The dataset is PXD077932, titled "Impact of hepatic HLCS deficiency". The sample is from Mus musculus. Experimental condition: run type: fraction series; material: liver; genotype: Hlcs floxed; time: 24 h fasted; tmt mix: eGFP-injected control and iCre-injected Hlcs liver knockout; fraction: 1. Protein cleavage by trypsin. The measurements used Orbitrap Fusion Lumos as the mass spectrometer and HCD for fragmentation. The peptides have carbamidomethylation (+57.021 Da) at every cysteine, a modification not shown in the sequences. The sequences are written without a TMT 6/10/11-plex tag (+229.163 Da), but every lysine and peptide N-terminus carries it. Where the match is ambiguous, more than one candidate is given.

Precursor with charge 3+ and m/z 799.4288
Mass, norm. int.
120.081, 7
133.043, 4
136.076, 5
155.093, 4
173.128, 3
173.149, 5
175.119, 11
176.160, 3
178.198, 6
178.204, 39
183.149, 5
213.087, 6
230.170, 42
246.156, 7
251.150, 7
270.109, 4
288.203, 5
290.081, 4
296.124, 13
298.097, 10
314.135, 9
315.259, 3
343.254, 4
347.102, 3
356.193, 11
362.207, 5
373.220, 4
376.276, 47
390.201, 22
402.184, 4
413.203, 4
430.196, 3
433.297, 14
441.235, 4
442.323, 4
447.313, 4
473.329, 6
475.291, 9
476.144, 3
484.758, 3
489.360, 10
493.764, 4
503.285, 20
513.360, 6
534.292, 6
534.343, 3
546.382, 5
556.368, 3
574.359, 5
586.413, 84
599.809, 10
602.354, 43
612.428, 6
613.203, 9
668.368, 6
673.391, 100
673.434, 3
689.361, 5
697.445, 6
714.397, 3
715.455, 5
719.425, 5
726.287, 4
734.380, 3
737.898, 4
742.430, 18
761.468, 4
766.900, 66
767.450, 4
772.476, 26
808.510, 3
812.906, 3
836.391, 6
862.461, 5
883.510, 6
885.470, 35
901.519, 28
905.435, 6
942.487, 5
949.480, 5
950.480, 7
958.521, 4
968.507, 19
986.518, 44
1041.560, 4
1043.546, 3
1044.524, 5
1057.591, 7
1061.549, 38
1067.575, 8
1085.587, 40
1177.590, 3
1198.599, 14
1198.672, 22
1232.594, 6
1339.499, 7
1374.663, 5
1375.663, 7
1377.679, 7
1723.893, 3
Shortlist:
1) CIVAPDTVIHCEGEPIK, 0.99
Modified residues: only the fixed ones
Mass error: +0.0 ppm
Matched intensity: 66%
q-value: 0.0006
From protein: Transitional endoplasmic reticulum ATPase (Vcp, Q01853)
Position in protein: 174-190
Neutral mass: 2395.265 Da
Stretches of unproven order: P5-D6
Fragment assignments:
mz,ion
133.043,imm(C(cam))
213.087,PD internal
230.170,intact tag
251.150,IH internal
290.081,CE internal
296.124,PDT-H2O internal
298.097,HC internal
314.135,PDT internal
347.102,CEG internal
362.207,a1
376.276,y1
390.201,b1
413.203,PDTV internal
475.291,a2
476.144,CEGE internal
489.360,y2
503.285,b2
574.359,a3
586.413,y3
599.809,y8++
602.354,b3
668.368,b10++
673.391,b4
697.445,y4-H2O
715.455,y4
772.476,y5
812.906,b12++
883.510,y6-H2O
885.470,b6
901.519,y6
958.521,a7
968.507,b7-H2O
986.518,b7
1043.546,y7-H2O
1044.524,y7-NH3
1057.591,a8
1061.549,y7
1067.575,b8-H2O
1085.587,b8
1198.599,y8
1198.672,b9
1723.893,y13